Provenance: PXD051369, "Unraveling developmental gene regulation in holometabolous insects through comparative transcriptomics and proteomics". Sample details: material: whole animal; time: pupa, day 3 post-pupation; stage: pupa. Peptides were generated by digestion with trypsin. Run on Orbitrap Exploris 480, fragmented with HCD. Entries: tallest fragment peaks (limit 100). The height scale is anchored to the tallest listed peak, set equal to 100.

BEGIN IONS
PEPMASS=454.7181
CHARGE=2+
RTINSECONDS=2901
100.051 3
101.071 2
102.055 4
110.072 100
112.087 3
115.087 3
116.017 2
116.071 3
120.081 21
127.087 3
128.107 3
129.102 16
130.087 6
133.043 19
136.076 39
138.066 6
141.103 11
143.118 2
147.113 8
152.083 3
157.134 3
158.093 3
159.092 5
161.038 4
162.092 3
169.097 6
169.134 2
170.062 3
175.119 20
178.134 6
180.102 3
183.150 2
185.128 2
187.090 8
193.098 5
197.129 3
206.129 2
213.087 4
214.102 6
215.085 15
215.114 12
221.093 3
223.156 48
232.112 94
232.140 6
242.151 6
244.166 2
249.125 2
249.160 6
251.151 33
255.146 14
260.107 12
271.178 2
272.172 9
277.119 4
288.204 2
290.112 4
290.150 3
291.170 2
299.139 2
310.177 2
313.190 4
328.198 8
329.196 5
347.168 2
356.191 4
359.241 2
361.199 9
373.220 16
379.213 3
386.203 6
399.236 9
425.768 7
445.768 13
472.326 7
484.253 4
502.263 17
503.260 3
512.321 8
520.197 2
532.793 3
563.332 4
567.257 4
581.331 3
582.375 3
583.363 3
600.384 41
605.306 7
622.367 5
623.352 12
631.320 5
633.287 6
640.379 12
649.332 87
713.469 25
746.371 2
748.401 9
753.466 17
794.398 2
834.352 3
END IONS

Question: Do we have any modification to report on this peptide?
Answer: Yes: carbamidomethylation on C1.

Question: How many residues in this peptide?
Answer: Length: 7 residues.

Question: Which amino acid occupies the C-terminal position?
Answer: R, arginine.

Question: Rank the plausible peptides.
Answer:
* C(cam)VFETPR - 99%

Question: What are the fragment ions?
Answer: a2 at 232.112, y5 at 649.332, immonium F at 120.081, y1 at 175.119, a1 at 133.043, y4 at 502.263, y3 at 373.220, y2-NH3 at 255.146, b2 at 260.107, y6 at 748.401, y2 at 272.172, y5-H2O at 631.320, y4-H2O at 484.253, y3-NH3 at 356.191, immonium E at 102.055, y1-NH3 at 158.093, immonium R-NH3 at 112.087

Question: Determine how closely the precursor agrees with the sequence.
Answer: The m/z should be 454.7184 in theory, so the error is -0.6 ppm.

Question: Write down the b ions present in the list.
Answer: b2.

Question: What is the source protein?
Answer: MSP domain-containing protein (A0A8R2AST6), residues 123 to 129 (shared; other genes: 2).